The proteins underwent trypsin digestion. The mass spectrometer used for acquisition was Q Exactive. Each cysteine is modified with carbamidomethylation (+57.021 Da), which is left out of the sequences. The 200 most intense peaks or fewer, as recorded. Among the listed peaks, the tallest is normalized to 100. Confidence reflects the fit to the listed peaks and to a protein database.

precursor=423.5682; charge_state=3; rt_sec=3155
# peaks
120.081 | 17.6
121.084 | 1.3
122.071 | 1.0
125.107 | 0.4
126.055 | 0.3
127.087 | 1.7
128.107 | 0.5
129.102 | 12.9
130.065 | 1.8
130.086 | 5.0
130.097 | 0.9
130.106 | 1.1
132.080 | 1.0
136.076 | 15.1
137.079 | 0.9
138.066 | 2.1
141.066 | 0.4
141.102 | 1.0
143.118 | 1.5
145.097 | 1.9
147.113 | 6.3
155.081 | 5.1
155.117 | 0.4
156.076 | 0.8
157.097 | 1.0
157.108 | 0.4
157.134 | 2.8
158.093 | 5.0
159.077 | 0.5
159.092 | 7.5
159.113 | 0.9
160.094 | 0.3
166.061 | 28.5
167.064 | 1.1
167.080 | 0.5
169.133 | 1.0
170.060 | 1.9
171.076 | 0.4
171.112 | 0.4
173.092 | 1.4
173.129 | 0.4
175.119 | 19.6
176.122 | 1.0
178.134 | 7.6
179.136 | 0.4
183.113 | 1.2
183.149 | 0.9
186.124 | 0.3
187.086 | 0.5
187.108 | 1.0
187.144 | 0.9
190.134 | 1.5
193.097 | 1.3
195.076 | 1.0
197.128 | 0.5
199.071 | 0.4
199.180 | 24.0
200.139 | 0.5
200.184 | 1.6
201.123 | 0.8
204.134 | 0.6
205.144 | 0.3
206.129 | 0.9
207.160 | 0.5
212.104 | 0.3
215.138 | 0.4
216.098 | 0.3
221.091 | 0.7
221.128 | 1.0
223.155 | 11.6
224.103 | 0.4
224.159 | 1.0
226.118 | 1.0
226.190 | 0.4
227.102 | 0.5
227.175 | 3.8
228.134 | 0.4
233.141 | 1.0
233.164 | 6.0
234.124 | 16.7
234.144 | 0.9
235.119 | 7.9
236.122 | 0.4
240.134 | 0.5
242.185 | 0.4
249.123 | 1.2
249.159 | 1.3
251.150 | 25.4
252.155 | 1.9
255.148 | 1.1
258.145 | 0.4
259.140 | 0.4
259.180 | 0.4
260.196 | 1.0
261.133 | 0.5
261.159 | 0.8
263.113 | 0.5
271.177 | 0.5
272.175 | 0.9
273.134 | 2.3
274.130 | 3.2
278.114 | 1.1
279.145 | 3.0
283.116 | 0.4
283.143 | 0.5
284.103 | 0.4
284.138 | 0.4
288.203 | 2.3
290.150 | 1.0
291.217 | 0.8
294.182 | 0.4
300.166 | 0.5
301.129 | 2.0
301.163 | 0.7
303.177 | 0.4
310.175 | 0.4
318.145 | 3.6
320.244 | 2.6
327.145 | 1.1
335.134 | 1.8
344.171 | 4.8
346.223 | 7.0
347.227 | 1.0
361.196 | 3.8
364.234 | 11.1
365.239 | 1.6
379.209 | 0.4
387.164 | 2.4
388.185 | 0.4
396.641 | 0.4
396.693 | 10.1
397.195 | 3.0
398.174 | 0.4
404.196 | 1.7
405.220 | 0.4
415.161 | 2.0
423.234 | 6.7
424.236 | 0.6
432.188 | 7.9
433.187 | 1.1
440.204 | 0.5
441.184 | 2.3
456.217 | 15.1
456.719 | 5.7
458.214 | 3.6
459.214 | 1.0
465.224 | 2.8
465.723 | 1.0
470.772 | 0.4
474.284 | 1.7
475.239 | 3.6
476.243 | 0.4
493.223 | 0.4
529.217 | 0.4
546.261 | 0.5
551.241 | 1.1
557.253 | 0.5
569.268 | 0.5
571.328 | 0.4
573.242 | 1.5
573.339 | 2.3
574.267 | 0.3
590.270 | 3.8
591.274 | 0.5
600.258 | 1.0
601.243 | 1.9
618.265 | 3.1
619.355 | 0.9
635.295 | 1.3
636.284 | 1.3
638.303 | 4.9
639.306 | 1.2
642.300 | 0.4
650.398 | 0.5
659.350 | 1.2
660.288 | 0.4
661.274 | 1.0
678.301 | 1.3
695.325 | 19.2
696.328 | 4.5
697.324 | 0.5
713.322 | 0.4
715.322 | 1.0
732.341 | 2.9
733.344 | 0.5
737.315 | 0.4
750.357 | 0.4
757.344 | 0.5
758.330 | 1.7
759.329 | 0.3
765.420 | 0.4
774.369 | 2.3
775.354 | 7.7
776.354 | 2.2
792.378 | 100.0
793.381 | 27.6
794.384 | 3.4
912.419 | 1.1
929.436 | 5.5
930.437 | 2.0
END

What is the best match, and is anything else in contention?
{"IIIHPGYNWR": 0.99}

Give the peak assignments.
- internal PG-CO, 127.087
- imm. Y, 136.076
- imm. Y M+1, 137.079
- internal PG, 155.081
- y1-H2O, 157.108
- y1-NH3, 158.093
- imm. W, 159.092
- imm. W M+1, 160.094
- y1, 175.119
- y1 M+1, 176.122
- internal GY-CO, 193.097
- a2, 199.180
- a2 M+1, 200.184
- internal GY, 221.091
- internal IH-CO, 223.155
- internal IH-CO M+1, 224.159
- b2, 227.175
- internal HP, 235.119
- internal HP M+1, 236.122
- internal IH, 251.150
- internal IH M+1, 252.155
- internal NW-CO, 273.134
- internal YN, 278.114
- internal NW, 301.129
- internal PGY, 318.145
- internal GYN, 335.134
- y2-NH3, 344.171
- y2, 361.196
- internal IIH, 364.234
- internal IIH M+1, 365.239
- y6^2+, 396.693
- y6^2+ M+1, 397.195
- internal PGYN, 432.188
- internal PGYN M+1, 433.187
- y3-NH3, 458.214
- y3-NH3 M+1, 459.214
- y7^2+, 465.224
- y7^2+ M+1, 465.723
- y3, 475.239
- y3 M+1, 476.243
- internal PGYNW, 618.265
- y4, 638.303
- y4 M+1, 639.306
- y5-NH3, 678.301
- y5, 695.325
- y5 M+1, 696.328
- y6-NH3, 775.354
- y6-NH3 M+1, 776.354
- y6, 792.378
- y6 M+1, 793.381
- y6 M+2, 794.384
- y7, 929.436
- y7 M+1, 930.437

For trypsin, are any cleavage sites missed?
It has none.

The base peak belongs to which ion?
At m/z 792.378 the ion is y6, which denotes the last 6 residues (PGYNWR), charge 1+.

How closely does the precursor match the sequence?
Referenced to the computed m/z of 423.5681, the error is +0.2 ppm.

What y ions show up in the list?
y1, y2, y3, y4, y5, y6 and y7.